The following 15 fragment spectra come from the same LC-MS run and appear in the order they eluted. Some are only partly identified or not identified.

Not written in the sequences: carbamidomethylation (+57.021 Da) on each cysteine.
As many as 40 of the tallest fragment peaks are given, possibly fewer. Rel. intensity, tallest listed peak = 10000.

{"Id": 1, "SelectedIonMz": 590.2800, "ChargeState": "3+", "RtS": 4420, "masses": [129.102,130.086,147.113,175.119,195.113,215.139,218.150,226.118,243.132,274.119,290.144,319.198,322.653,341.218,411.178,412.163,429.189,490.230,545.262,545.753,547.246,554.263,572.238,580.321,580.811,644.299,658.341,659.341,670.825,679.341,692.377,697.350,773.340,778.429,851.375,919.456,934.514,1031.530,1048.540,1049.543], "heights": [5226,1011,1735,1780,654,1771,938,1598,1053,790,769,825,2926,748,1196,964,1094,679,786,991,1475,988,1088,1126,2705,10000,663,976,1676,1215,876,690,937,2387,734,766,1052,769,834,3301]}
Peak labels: -
Top hit: unknown

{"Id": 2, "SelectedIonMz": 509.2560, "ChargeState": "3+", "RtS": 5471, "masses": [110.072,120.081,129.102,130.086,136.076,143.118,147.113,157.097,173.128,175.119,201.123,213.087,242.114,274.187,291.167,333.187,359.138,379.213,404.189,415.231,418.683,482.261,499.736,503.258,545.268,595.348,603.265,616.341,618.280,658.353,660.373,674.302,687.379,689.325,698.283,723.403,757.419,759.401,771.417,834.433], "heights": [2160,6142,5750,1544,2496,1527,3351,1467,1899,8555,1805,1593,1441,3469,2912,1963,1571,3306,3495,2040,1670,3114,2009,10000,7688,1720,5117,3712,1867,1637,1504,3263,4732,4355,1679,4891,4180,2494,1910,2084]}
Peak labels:
m/z 147.113: y1 +K
m/z 482.261: y4 +SFT
m/z 595.348: y5 +L
m/z 723.403: y7 +GA
m/z 603.265: b7
m/z 674.302: b8 +A
m/z 129.102: y1-H2O
m/z 130.086: y1-NH3
m/z 834.433: y8-NH3
m/z 120.081: immonium F
Top hit: RSGMGGGAQGALSFTK selected as M+1
Posterior probability: 0.75
Close rivals: RSGMGGGAQ(+0.98)GALSFTK (prob. 0.15)

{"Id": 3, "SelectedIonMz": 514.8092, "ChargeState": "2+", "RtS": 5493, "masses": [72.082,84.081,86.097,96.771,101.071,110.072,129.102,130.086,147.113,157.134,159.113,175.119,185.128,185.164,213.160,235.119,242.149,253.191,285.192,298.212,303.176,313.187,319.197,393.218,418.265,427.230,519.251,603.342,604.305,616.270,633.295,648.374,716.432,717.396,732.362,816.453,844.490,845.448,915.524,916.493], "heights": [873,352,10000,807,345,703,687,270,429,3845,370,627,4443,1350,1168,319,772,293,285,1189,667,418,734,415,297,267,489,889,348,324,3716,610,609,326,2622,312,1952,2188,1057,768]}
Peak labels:
m/z 147.113: y1 +K
m/z 319.197: y3 +AT
m/z 603.342: y6 +NGL
m/z 716.432: y7 +I
m/z 844.490: y9 +GA
m/z 915.524: y10 +A
m/z 185.128: b2 +IA
m/z 242.149: b3 +G
m/z 313.187: b4 +A
m/z 129.102: y1-H2O
m/z 130.086: y1-NH3
m/z 157.134: a2
m/z 285.192: a4
m/z 84.081: immonium K-NH3
m/z 86.097: immonium L/I
Top hit: IAGAINGLATK
Posterior probability: 0.99

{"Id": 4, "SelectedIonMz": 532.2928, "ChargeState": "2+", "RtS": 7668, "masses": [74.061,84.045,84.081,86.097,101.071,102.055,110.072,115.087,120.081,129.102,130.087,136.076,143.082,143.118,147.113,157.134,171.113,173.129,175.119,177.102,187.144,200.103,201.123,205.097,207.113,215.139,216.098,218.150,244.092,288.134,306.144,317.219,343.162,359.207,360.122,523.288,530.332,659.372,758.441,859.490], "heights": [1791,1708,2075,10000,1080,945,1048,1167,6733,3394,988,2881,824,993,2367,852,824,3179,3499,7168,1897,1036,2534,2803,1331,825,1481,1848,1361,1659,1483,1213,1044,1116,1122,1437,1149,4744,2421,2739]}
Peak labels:
m/z 147.113: y1 +K
m/z 218.150: y2 +A
m/z 317.219: y3 +V
m/z 530.332: y5 +NV
m/z 659.372: y6 +E
m/z 758.441: y7 +V
m/z 859.490: y8 +T
m/z 205.097: b2 +GF
m/z 306.144: b3 +T
m/z 129.102: y1-H2O
m/z 130.087: y1-NH3
m/z 201.123: y2-NH3
m/z 288.134: b3-H2O
m/z 177.102: a2
m/z 523.288: p-H2O++
m/z 143.118: int. VA-CO
m/z 171.113: int. VA
m/z 216.098: int. EN-CO
m/z 244.092: int. EN
m/z 343.162: int. VEN
m/z 74.061: immonium T
m/z 84.045: immonium E-H2O
m/z 84.081: immonium K-NH3
m/z 102.055: immonium E
m/z 120.081: immonium F
Top hit: GFTVENVVAK
Posterior probability: 0.99

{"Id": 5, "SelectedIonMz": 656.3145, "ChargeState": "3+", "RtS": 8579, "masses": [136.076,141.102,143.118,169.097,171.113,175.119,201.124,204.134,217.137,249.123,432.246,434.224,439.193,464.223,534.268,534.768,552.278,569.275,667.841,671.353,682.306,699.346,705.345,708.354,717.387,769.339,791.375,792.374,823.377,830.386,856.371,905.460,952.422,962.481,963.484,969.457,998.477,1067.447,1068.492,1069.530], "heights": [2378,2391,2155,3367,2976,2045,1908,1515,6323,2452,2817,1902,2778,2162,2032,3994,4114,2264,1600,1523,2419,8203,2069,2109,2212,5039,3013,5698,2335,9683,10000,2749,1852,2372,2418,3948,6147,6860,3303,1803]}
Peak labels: -
Top hit: no peptide assigned

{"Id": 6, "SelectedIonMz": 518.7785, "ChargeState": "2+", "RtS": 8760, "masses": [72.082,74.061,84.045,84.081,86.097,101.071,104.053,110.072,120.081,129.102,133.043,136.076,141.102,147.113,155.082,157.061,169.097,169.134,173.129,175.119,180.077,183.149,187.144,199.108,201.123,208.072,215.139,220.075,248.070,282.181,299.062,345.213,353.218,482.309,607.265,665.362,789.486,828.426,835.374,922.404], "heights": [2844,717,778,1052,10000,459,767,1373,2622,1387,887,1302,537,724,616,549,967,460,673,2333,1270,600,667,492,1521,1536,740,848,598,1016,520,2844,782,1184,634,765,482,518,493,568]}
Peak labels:
m/z 147.113: y1 +K
m/z 345.213: y3 +PT
m/z 789.486: y7
m/z 248.070: b2 +CS
m/z 129.102: y1-H2O
m/z 133.043: a1
m/z 220.075: a2
m/z 74.061: immonium T
m/z 84.081: immonium K-NH3
m/z 86.097: immonium L/I
m/z 120.081: immonium F
Top hit: CSFALIPTK
Posterior probability: 0.25
Close rivals: something unlisted (prob. 0.75)

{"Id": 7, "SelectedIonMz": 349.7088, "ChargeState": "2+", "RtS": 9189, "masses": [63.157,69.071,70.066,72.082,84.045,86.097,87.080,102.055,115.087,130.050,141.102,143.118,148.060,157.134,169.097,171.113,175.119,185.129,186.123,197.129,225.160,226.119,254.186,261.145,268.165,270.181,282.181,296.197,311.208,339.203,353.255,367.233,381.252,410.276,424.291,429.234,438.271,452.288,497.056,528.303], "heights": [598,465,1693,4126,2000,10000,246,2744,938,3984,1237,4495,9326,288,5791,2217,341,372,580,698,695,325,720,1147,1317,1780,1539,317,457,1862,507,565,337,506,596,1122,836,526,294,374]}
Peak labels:
m/z 148.060: y1 +E
m/z 261.145: y2 +I
m/z 429.234: y4 +PA
m/z 528.303: y5 +V
m/z 171.113: b2 +GL
m/z 270.181: b3 +V
m/z 367.233: b4 +P
m/z 438.271: b5 +A
m/z 130.050: y1-H2O
m/z 143.118: a2
m/z 410.276: a5
m/z 141.102: int. PA-CO
m/z 157.134: int. AI-CO
m/z 169.097: int. PA
m/z 185.129: int. AI
m/z 197.129: int. VP
m/z 268.165: int. VPA
m/z 282.181: int. PAI
m/z 381.252: int. LVPA
m/z 70.066: immonium P
m/z 72.082: immonium V
m/z 84.045: immonium E-H2O
m/z 86.097: immonium L/I
m/z 102.055: immonium E
Top hit: GLVPAIE
Posterior probability: 0.95

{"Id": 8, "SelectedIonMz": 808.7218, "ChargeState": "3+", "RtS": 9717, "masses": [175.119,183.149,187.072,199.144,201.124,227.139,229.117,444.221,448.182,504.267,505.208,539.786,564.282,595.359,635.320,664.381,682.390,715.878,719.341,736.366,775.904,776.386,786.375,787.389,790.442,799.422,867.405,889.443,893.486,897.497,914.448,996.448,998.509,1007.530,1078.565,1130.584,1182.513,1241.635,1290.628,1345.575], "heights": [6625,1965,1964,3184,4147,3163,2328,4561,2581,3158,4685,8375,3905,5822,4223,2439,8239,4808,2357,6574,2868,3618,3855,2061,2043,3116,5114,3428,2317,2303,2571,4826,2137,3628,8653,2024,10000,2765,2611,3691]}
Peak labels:
m/z 175.119: y1 +R
m/z 595.359: b5
m/z 682.390: b6 +S
m/z 893.486: b9 +PGG
m/z 1007.530: b10 +N
m/z 504.267: b10++
m/z 1078.565: b11 +A
m/z 539.786: b11++
m/z 1241.635: b12 +Y
m/z 664.381: b6-H2O
Top hit: RPD(+14.02)VISPGGNAYGEEM(+15.99)TATCLR
Posterior probability: 0.25
Close rivals: R(+14.02)PDVISPGGNAYGEEM(+15.99)TATCLR (prob. 0.15); something unlisted (prob. 0.60)

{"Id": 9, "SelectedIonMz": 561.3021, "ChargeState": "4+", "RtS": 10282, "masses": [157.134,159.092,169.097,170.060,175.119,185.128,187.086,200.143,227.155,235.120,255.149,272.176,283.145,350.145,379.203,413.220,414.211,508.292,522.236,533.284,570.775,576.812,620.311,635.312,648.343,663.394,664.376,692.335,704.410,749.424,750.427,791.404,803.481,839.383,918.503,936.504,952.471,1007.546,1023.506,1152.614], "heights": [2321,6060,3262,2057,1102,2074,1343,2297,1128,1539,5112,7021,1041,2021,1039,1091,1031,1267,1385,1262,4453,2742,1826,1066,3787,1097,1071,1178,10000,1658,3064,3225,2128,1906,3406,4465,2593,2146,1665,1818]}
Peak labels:
m/z 175.119: y1 +R
m/z 508.292: y4 +LGY
m/z 704.410: y6 +PV
m/z 803.481: y7 +V
m/z 918.503: y8 +D
m/z 1152.614: y10 +PH
m/z 576.812: y10++
m/z 648.343: y18+++
m/z 413.220: b3 +WIP(+15.99)
m/z 272.176: a2
m/z 157.134: int. AI-CO
m/z 185.128: int. AI
m/z 235.120: int. PH
m/z 350.145: int. PHD
m/z 635.312: int. P(+15.99)AEHAI
m/z 159.092: immonium W
Top hit: WIP(+15.99)AEHAIGVPHDVPVLGYR
Posterior probability: 0.25
Close rivals: WIPAEH(+15.99)AIGVPHDVPVLGYR (prob. 0.10); something unlisted (prob. 0.65)

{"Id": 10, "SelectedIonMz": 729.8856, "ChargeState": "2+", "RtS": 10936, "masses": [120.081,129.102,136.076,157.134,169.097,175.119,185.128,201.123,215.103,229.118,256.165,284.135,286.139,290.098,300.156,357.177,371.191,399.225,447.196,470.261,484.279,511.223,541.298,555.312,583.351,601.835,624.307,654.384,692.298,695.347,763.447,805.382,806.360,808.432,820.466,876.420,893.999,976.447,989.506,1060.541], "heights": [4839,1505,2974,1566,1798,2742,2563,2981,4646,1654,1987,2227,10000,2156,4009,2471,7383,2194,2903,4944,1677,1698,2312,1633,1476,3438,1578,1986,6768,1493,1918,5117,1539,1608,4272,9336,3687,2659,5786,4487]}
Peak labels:
m/z 447.196: y4
m/z 692.298: y7 +GTS
m/z 805.382: y8 +I
m/z 876.420: y9 +A
m/z 989.506: y10 +I
m/z 1060.541: y11 +A
m/z 215.103: b2 +VD
m/z 286.139: b3 +A
m/z 399.225: b4 +L
m/z 470.261: b5 +A
m/z 583.351: b6 +I
m/z 654.384: b7 +A
m/z 157.134: int. AL-CO
m/z 185.128: int. AL
m/z 256.165: int. ALA
m/z 300.156: int. DAL
m/z 371.191: int. DALA
m/z 136.076: immonium Y
Top hit: VDALAIAIGTSHGAY
Posterior probability: 0.99

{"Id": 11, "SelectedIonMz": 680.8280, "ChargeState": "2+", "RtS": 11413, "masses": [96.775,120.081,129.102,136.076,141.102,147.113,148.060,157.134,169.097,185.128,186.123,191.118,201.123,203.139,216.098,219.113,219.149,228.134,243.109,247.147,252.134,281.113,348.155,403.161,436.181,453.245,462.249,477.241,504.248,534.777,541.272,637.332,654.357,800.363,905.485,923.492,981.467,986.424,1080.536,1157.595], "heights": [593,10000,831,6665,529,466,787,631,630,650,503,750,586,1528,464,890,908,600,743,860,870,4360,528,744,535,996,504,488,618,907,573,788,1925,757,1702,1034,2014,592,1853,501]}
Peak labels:
m/z 281.113: y2 +FD
m/z 186.123: b2 +GK
m/z 981.467: b9
m/z 1080.536: b10 +V
m/z 169.097: b2-NH3
m/z 120.081: immonium F
Top hit: GKETFFDGVVFD
Posterior probability: 0.55
Close rivals: something unlisted (prob. 0.45)

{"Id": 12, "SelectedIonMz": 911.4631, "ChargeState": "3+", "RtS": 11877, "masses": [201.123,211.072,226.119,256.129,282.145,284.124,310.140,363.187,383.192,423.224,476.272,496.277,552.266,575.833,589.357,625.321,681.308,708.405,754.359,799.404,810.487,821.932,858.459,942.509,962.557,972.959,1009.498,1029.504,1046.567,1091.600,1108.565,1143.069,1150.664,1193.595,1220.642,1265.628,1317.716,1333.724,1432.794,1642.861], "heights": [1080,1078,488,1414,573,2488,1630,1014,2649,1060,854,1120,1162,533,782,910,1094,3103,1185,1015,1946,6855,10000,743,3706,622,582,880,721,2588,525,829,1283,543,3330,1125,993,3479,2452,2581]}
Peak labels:
m/z 972.959: y17++
m/z 1029.504: y18++ +L
m/z 1143.069: y21++ +GGL
m/z 1193.595: y22++ +T
m/z 1265.628: y24++ +GS
m/z 201.123: b2 +SI
Top hit: SIGSTGGLLNSAETEEKYAITWSSTK selected as M+2
Posterior probability: 0.60
Close rivals: something unlisted (prob. 0.40)

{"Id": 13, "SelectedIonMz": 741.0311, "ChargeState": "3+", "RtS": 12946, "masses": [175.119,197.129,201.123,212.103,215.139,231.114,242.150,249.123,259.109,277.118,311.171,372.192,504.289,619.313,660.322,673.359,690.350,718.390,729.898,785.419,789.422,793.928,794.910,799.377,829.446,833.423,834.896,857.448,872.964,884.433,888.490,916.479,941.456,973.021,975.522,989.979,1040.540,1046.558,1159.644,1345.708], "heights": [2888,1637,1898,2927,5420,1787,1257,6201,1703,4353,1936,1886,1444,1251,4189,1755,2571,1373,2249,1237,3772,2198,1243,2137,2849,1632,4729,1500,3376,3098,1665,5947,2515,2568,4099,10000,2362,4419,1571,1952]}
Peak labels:
m/z 175.119: y1 +R
m/z 718.390: y6
m/z 833.423: y7 +D
m/z 799.377: y14++
m/z 834.896: y15++ +A
m/z 884.433: y16++ +V
m/z 941.456: y17++ +N
m/z 989.979: y18++ +P
m/z 660.322: y18+++
m/z 215.139: a2
m/z 311.171: int. PNV
Top hit: EIPNVAEESLGNLDEMGIIR + a sodium ion in place of a proton (+21.982 Da) (site open)
Posterior probability: 0.40
Close rivals: something unlisted (prob. 0.60)

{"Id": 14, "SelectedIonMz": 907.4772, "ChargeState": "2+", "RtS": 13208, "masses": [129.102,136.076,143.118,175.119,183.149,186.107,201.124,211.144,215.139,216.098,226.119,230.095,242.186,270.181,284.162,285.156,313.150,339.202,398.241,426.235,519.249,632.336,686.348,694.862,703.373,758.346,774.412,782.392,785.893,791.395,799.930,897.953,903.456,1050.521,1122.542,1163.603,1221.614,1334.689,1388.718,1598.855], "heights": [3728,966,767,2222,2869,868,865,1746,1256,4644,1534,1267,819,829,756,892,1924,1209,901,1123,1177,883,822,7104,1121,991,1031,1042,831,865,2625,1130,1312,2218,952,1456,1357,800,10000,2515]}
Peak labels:
m/z 175.119: y1 +R
m/z 1122.542: y10
m/z 1221.614: y11 +V
m/z 1334.689: y12 +L
Top hit: VLEHLVDAVLTFEGDR selected as M+1
Posterior probability: 0.75
Close rivals: something unlisted (prob. 0.25)

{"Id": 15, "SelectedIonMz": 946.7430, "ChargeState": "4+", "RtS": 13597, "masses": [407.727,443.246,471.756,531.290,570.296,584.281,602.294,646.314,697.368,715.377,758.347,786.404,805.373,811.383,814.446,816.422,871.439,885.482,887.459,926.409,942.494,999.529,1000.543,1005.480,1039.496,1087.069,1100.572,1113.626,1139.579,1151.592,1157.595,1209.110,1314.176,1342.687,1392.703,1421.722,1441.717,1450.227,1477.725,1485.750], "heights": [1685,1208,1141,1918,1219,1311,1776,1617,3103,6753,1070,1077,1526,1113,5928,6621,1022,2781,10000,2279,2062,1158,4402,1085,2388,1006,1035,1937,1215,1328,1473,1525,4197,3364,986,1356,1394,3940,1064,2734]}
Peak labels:
m/z 531.290: y4
m/z 646.314: y5 +D
m/z 816.422: y7 +GL
m/z 887.459: y8 +A
m/z 1000.543: y9 +I
m/z 1113.626: y10 +L
m/z 1087.069: y21++
m/z 1392.703: b25++
Top hit: DIGYYLRH(+15.99)ITYSLVAGGTGPLDEYLIAGLDEINR
Posterior probability: 0.20
Close rivals: DIGYYLRHITYSLVAGGTGP(+15.99)LDEYLIAGLDEINR (prob. 0.10); something unlisted (prob. 0.70)

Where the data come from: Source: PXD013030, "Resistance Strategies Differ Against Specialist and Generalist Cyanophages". Sample conditions: organism: Synechococcus; treatment: cyanophage infection. The digestion used trypsin. Spectra were recorded on Q Exactive using HCD fragmentation.